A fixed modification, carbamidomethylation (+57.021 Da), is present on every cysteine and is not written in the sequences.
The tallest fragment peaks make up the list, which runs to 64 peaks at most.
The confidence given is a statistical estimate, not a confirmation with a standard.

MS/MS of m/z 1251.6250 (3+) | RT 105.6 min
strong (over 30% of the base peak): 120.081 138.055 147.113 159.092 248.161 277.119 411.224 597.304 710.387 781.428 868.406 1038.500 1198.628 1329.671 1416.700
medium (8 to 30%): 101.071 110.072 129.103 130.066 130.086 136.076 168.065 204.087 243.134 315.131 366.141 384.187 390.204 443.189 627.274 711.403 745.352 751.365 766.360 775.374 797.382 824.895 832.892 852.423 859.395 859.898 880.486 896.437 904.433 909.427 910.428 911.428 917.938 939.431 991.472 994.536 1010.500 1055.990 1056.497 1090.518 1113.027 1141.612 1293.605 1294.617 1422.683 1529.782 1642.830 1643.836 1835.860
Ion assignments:
- imm Q, 101.071
- imm H, 110.072
- imm F, 120.081
- y1-H2O, 129.103
- y1-NH3, 130.086
- imm Y, 136.076
- y1, 147.113
- imm W, 159.092
- EL internal, 243.134
- y2, 248.161
- FE internal, 277.119
- QDA internal, 315.131
- PSAQ internal, 384.187
- FEL internal, 390.204
- y3, 411.224
- AQQD internal, 443.189
- y4, 597.304
- PSAQQD internal, 627.274
- y5, 710.387
- b6, 745.352
- b14^2+, 775.374
- y6, 781.428
- b15^2+, 832.892
- b16-H2O^2+, 859.395
- b16-NH3^2+, 859.898
- b16^2+, 868.406
- y7, 880.486
- b17-NH3^2+, 909.427
- b17^2+, 917.938
- b8, 939.431
- b18^2+, 991.472
- y8, 994.536
- a9, 1010.500
- b9, 1038.500
- b19^2+, 1055.990
- b19^2+ isotope, 1056.497
- y9, 1141.612
- y10, 1198.628
- y11, 1329.671
- y12, 1416.700
- y13, 1529.782
Suggested sequence: WTDTLQGHVPSAQQDAVFELISMGFNVALWYTK
Confidence: 0.99
Lower-ranked matches: none found
Mods: none | Theoretical neutral mass: 3751.8345 Da | Precursor mass error: +5.0 ppm | Bonds covered: 22 of 32 | Protein's organism: Mus musculus | Neutral mass: 3751.853 Da | Order not fixed by the main ion series: W1-Q6, G7-H8, P10-Q14

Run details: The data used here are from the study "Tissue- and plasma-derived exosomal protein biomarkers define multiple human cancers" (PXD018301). Species listed for the study: Homo sapiens and Mus musculus. Conditions of this sample: strain: AsPC-1 (pancreatic cancer cell line); material: exosomes from cell culture supernatant; extract: sequential ultracentrifugation, tryptic digest. Protein digestion was performed with trypsin. Frag. method: HCD.